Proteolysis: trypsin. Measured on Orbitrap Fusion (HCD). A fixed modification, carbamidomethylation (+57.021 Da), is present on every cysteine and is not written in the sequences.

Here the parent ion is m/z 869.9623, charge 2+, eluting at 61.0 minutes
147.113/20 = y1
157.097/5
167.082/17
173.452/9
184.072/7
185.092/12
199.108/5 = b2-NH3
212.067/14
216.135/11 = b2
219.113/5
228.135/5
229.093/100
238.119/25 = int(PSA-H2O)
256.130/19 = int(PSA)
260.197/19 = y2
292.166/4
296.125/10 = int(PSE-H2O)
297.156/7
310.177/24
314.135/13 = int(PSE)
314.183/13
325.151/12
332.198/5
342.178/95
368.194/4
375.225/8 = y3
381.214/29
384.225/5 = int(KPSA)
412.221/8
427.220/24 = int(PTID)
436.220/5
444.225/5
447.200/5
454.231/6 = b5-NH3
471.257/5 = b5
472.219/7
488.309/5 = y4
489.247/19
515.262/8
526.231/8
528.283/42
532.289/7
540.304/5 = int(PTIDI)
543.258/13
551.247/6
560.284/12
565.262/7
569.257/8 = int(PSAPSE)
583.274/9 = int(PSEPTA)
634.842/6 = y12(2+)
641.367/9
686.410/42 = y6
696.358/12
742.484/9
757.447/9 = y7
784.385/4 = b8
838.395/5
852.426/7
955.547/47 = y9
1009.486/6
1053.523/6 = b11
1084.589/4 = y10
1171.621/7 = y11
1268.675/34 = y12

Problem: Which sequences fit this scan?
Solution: SKPSAPSEPTAPTIDIK (confident)